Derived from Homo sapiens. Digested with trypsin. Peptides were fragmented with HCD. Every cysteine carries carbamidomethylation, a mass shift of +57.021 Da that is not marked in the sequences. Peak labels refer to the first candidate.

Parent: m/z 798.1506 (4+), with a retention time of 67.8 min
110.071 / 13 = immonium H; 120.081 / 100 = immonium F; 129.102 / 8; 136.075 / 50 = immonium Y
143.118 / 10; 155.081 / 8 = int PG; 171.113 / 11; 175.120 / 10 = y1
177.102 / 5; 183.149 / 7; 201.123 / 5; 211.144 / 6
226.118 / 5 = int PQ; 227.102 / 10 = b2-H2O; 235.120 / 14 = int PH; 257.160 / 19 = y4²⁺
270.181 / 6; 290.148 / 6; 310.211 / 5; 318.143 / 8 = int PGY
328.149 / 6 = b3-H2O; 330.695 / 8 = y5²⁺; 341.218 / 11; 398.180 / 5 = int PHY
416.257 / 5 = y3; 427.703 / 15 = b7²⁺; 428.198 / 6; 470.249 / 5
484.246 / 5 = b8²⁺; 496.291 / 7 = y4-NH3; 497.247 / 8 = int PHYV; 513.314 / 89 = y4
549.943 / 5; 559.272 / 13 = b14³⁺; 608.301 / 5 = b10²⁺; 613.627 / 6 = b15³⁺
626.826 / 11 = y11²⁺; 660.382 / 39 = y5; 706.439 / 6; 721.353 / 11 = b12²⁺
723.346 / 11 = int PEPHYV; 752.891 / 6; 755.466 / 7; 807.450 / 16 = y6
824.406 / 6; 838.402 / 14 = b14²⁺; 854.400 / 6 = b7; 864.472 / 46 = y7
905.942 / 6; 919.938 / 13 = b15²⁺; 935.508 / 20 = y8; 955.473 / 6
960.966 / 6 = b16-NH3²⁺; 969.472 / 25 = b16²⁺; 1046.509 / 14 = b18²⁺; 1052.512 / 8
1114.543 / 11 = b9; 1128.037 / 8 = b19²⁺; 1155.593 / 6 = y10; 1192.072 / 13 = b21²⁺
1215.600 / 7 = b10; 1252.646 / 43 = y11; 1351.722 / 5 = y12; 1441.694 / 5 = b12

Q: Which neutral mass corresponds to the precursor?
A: The value is 3188.573 Da, the product of (m/z − 1.00728) and 4.

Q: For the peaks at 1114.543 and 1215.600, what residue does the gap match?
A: Measured gap 101.057 versus residue mass 101.048: a match to threonine (T).

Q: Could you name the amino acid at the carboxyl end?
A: R, arginine.

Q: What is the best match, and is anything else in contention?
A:
#1 (ac)-TTTQKHDLFTPEPHYVPGYAGFFPQLR 0.99

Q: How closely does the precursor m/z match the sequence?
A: That is an error of +0.4 ppm, since the calculated m/z is 798.1503.

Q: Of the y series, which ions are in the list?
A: y1, y3, y4, y5, y6, y7, y8, y10, y11 and y12.

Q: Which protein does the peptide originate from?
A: Ciliary microtubule inner protein 2A (CIMIP2A, Q6J272), residues 2 to 28.

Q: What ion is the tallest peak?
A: At m/z 120.081: immonium F, corresponding to the immonium ion of phenylalanine.